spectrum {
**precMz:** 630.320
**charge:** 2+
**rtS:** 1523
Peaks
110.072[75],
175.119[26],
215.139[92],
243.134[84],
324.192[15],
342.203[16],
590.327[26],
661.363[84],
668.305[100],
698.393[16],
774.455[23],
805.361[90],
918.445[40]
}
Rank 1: EIVLHGYESGR
Match confidence: probable, 90%
Lower-ranked matches: none close
Modifications: none; Chemical formula: C55H86N16O18; Monoisotopic mass: 1258.6306 Da; Bond coverage: 5 of 10; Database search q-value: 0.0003
Marked peaks:
y1 175.12
y6 668.31
y7 805.36
y8 918.45
b2 243.13
b3 342.20
b3-H2O 324.19
a2 215.14
Imm-H 110.07

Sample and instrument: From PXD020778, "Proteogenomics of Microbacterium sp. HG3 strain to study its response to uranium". Biological source: Microbacterium sp. Proteolytic enzyme: trypsin. The peptides were measured on Q Exactive HF.